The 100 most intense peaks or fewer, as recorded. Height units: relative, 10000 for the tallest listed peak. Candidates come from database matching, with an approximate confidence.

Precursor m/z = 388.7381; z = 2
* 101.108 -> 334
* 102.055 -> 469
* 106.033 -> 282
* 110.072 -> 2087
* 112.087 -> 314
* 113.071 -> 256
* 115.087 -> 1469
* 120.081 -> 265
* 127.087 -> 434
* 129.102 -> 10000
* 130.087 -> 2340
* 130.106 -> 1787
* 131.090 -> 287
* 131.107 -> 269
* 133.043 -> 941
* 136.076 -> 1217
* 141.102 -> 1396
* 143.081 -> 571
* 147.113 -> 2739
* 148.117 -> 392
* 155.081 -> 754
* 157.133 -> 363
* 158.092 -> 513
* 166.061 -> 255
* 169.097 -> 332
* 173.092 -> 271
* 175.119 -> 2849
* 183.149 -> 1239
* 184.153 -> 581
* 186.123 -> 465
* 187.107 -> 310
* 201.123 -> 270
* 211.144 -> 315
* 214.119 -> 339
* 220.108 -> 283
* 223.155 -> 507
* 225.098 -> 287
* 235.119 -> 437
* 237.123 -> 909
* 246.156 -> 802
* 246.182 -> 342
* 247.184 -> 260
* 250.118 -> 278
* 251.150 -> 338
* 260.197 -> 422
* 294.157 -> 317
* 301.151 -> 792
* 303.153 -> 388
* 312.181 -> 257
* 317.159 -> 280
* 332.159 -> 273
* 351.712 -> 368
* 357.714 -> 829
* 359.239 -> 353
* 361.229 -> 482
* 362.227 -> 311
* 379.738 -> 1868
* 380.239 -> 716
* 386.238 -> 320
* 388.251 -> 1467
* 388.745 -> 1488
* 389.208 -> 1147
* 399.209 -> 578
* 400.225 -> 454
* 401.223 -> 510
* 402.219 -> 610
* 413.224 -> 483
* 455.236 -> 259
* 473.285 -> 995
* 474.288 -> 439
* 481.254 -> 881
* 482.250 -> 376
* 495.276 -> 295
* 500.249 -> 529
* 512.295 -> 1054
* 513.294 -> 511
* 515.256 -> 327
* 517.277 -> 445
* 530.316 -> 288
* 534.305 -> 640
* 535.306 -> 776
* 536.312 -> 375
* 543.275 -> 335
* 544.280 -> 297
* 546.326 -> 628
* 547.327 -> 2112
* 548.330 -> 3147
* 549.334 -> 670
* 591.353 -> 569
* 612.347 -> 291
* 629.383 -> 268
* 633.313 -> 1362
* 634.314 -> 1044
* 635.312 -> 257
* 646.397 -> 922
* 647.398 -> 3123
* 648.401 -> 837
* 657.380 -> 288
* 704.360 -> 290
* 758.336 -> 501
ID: TGKVMIK
Confidence: 85%
Modifications: none | Molecular formula: C34H65N9O9S | Intensity explained: 30% | Cleavages seen: 3 of 6 | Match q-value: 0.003 | Source protein: Osmosensitive cation channel TMEM63C (Tmem63c, Q8CBX0) | Organism: Mus musculus | Measured neutral mass: 775.462 Da | Order not fixed by the main ion series: T1-V4
Peaks accounted for: Imm-K = 101.108; y1-H2O = 129.102; y1-NH3 = 130.087; y1-H2O 13C = 130.106; y1-NH3 13C = 131.090; y1-H2O 13C2 = 131.107; y1 = 147.113; y1 13C = 148.117; y2 = 260.197; parent-H2O^2 = 379.738; parent-H2O^2 13C = 380.239; b4 = 386.238; y4-NH3 = 473.285; y4-NH3 13C = 474.288; b5-NH3 = 500.249; b5 = 517.277; b6-H2O = 612.347

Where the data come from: The sample comes from Mus musculus. The enzyme used for digestion was trypsin.